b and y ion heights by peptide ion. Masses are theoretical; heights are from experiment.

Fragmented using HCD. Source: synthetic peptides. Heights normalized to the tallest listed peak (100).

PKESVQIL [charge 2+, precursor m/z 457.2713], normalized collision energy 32
[669.36, 100] [b6] [132.10, 61] [y1] [245.19, 38] [y2] [226.15, 23] [b2] [782.44, 21] [b7]
[541.30, 20] [b5] [335.18, 18] [b6 2+] [355.20, 14] [b3] [442.23, 11] [b4] [391.72, 4] [b7 2+]
[271.15, 2] [b5 2+]

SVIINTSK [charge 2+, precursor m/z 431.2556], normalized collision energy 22
[675.40, 100] [y6] [187.11, 39] [b2] [562.32, 29] [y5] [338.21, 17] [y6 2+] [449.24, 12] [y4]
[300.19, 7] [b3] [335.19, 2] [y3] [387.74, 1] [y7 2+]

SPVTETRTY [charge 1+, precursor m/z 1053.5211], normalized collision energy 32
[540.28, 100] [y4] [771.40, 49] [b7] [872.45, 22] [b8] [514.25, 18] [b5] [385.21, 17] [b4]
[284.16, 15] [b3] [615.30, 10] [b6] [869.44, 9] [y7] [966.49, 8] [y8] [669.32, 7] [y5]
[770.37, 6] [y6]

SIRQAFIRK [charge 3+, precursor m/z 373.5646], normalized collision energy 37
[416.30, 100] [y3] [357.22, 96] [b3] [563.37, 60] [y4] [485.28, 59] [b4] [303.21, 38] [y2]
[556.32, 36] [b5] [459.79, 33] [y7 2+] [147.11, 16] [y1] [516.33, 14] [y8 2+] [201.12, 13] [b2]
[762.46, 10] [y6] [243.15, 7] [b4 2+] [282.19, 7] [y4 2+] [703.39, 5] [b6] [179.12, 4] [b3 2+]
[208.65, 3] [y3 2+]

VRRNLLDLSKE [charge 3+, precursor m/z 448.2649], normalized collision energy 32
[434.26, 100] [b7 2+] [534.32, 27] [b9 2+] [148.06, 24] [y1] [598.37, 24] [b10 2+] [490.80, 12] [b8 2+]
[276.16, 3] [y2] [263.66, 2] [b4 2+] [363.19, 2] [y3] [376.75, 2] [b6 2+] [476.27, 2] [y4]
[526.32, 2] [b4] [591.30, 2] [y5] [320.21, 1] [b5 2+]

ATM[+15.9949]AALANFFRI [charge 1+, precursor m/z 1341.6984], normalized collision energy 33
[582.34, 100] [y4] [1022.58, 88] [y9] [696.38, 75] [y5] [462.20, 50] [b5] [767.42, 50] [y6]
[951.54, 50] [y8] [391.16, 38] [b4] [435.27, 38] [y3] [880.50, 38] [y7] [288.20, 25] [y2]
[320.13, 25] [b3] [575.29, 25] [b6]

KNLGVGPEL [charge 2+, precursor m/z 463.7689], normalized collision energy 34
[132.10, 100] [y1] [569.34, 60] [b6] [512.32, 29] [b5] [795.44, 23] [b8] [415.22, 21] [y4]
[358.20, 18] [y3] [356.23, 12] [b3] [413.25, 7] [b4] [666.39, 4] [b7] [261.14, 3] [y2]
[514.29, 2] [y5] [798.44, 2] [y8] [333.70, 1] [b7 2+]

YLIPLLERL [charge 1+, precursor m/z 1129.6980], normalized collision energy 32
[288.20, 100] [y2] [277.15, 74] [b2] [740.47, 57] [y6] [998.60, 54] [b8] [600.38, 40] [b5]
[390.24, 34] [b3] [487.29, 29] [b4] [713.46, 20] [b6]